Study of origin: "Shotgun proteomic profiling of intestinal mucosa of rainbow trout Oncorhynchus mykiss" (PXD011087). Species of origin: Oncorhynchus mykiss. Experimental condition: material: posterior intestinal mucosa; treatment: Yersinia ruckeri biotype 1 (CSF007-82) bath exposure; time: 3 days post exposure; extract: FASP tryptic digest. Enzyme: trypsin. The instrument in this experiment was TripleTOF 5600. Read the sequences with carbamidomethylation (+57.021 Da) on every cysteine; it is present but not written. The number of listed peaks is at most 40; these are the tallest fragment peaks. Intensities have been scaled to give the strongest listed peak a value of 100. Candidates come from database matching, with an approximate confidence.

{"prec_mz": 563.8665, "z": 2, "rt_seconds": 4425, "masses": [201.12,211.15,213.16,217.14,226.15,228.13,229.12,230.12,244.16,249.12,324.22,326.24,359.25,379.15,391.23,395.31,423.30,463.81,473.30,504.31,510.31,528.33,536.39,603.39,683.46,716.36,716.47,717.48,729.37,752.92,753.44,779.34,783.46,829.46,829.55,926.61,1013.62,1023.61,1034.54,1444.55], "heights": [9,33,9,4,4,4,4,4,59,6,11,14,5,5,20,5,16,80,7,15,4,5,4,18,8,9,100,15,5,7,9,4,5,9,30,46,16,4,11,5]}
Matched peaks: [(244.16, "y2 +PK"), (391.23, "y3 +F"), (504.31, "y4 +L"), (603.39, "y5 +V"), (716.47, "y6 +I"), (829.55, "y7 +I"), (926.61, "y8 +P"), (463.81, "y8++"), (1013.62, "y9 +S"), (201.12, "b2 +LS"), (226.15, "y2-H2O"), (326.24, "int. IIV"), (423.30, "int. PIIV")]
Peptide call: LSPIIVLFPK
Match confidence: very high
Theoretical neutral mass: 1125.7162 Da
Mass error: +2.0 ppm
Matched intensity: 68%
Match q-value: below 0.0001
Residues whose order the peaks leave open: P9-K10